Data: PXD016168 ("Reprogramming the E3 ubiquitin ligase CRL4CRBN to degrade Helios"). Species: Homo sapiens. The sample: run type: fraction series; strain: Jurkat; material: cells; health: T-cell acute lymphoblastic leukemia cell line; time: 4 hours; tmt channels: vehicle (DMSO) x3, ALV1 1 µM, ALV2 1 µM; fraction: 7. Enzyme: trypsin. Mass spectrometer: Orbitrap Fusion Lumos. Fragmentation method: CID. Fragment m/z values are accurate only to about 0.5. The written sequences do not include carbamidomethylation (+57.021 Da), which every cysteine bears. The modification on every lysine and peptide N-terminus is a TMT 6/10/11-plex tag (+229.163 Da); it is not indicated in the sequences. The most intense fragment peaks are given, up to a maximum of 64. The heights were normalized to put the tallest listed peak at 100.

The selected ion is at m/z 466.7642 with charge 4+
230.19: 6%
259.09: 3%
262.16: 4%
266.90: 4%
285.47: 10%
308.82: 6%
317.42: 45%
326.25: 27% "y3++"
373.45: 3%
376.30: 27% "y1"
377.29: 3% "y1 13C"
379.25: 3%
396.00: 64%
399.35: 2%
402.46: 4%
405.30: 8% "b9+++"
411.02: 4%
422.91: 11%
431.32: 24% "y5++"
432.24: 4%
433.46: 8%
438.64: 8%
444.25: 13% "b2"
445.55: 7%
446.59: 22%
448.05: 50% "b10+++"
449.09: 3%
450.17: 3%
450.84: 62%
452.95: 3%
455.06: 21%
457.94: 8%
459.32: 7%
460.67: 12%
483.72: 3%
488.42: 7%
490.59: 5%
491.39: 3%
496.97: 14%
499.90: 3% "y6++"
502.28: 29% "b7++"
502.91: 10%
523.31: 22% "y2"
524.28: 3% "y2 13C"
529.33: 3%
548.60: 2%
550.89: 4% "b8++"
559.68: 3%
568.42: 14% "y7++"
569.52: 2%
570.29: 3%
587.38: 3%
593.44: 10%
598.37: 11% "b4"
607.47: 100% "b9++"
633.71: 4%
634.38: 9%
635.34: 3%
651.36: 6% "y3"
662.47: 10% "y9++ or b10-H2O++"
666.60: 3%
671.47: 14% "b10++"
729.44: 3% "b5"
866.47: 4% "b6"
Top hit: TLPGMHHPIQM(ox)K
Certainty: 0.99
Modifications: oxidation on M11
Chemical formula: C77[13C]8H140N20[15N]2O20S2
Calculated monoisotopic mass: 1863.0265 Da
Share of listed intensity explained: 47%
Bond coverage: 9 of 11
Protein: CUGBP Elav-like family member 2 (CELF2, O95319)
Organism: Homo sapiens
Observed mass: 1863.028 Da